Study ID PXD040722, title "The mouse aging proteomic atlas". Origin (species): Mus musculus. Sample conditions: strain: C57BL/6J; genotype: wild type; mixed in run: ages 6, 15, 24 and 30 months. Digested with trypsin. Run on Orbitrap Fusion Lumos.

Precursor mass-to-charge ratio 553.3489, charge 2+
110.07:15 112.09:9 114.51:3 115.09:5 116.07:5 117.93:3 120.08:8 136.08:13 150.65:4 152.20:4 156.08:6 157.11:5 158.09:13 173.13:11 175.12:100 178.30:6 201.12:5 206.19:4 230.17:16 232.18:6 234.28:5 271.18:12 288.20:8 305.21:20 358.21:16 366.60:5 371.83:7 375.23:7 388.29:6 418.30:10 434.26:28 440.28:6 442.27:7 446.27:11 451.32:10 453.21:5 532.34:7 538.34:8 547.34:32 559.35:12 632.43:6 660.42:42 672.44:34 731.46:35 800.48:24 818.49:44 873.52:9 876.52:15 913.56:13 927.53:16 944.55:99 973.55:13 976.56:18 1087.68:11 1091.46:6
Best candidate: (tmtpro)-ELLASLR
Chance of being right: 99%
Runners-up: -
Molecular formula: C43[13C]7H89N11[15N]2O14
Calculated monoisotopic mass: 1104.6827 Da
Error: +0.5 ppm
Matched intensity: 57%
Observed mass: 1104.683 Da
Ion assignments:
175.12,y1
818.49,b5
660.42,b3
731.46,b4
672.44,y6
547.34,b2
434.26,b1
800.48,b5-H2O
305.21,tag ion
358.21,y3-NH3
913.56,b6-H2O
158.09,y1-NH3
271.18,y2-NH3
559.35,y5
446.27,y4
173.13,SL-CO internal
112.09,imm(R-NH3)
288.20,y2
375.23,y3
632.43,a3
201.12,SL internal
157.11,y1-H2O